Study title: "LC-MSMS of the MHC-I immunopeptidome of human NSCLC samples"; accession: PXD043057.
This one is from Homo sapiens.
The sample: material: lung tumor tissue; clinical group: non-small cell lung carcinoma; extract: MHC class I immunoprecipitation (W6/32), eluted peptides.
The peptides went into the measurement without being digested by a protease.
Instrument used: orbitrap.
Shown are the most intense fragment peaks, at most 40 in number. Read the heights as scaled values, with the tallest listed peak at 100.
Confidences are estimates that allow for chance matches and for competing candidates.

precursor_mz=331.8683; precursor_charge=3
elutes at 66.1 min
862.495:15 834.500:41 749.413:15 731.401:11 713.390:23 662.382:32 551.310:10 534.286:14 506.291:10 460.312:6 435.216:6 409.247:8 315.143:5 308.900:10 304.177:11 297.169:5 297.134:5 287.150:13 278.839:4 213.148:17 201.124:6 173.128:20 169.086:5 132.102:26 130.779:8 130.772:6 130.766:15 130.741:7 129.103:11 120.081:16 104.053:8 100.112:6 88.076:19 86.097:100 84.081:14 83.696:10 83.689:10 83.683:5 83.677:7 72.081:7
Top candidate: FRMVKSLL (confidence 0.99)
Mods: none | Elemental formula: C46H80N12O10S | Calculated mass: 992.5841 Da | Precursor error: -1.0 ppm | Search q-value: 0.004 | Protein match: Gamma-interferon-inducible protein 16 (IFI16, Q16666) | Stretches of unproven order: F1-R2
Identified fragments: 72.081 -> immonium V, 84.081 -> immonium K-NH3, 86.097 -> immonium L/I, 104.053 -> immonium M, 120.081 -> immonium F, 132.102 -> y(1), 173.128 -> internal SL-CO, 201.124 -> internal SL, 287.150 -> b(2)-NH3, 304.177 -> b(2), 435.216 -> b(3), 460.312 -> y(4), 506.291 -> a(4), 534.286 -> b(4), 662.382 -> b(5), 731.401 -> b(6)-H2O, 749.413 -> b(6), 834.500 -> a(7), 862.495 -> b(7)